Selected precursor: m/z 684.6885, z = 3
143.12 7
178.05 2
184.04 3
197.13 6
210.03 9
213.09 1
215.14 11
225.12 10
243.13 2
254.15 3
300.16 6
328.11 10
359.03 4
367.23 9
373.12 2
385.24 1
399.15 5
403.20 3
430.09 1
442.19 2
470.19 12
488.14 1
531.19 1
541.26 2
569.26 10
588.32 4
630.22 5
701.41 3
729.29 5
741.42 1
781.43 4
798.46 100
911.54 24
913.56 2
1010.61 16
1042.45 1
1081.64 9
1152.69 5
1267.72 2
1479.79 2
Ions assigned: 403.20: y3 +NNR | 588.32: y4 +K[+57.0215] | 701.41: y5 +I | 798.46: y6 +P | 911.54: y7 +I | 1010.61: y8 +V | 1081.64: y9 +A | 1152.69: y10 +A | 1267.72: y11 +D | 1479.79: y13 +PD | 243.13: b2 +EL | 300.16: b3 +G | 1042.45: b10 | 781.43: y6-NH3 | 225.12: b2-H2O | 215.14: a2 | 213.09: int(PD) | 328.11: int(PDD) | 373.12: int(C[+57.0215]PD) | 399.15: int(PDDA) | 470.19: int(PDDAA) | 488.14: int(C[+57.0215]PDD) | 569.26: int(PDDAAV)
Peptide call: ELGIC[+57.0215]PDDAAVIPIK[+57.0215]NNR [fairly high, 90%]
Chemical formula: C87H146N26O29S
Monoisotopic mass: 2051.0470 Da
Residues whose order the peaks leave open: E1-L2, I4-C5, P6-D7, N16-R18

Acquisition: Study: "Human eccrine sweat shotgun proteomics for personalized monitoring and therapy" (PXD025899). The biological material was derived from Homo sapiens. The sample: material: eccrine sweat; clinical group: healthy. Proteins were subjected to digestion with trypsin. Instrument for these spectra: Q Exactive Plus. Fragment peaks have been charge-reduced to 1+ wherever their charge could be determined.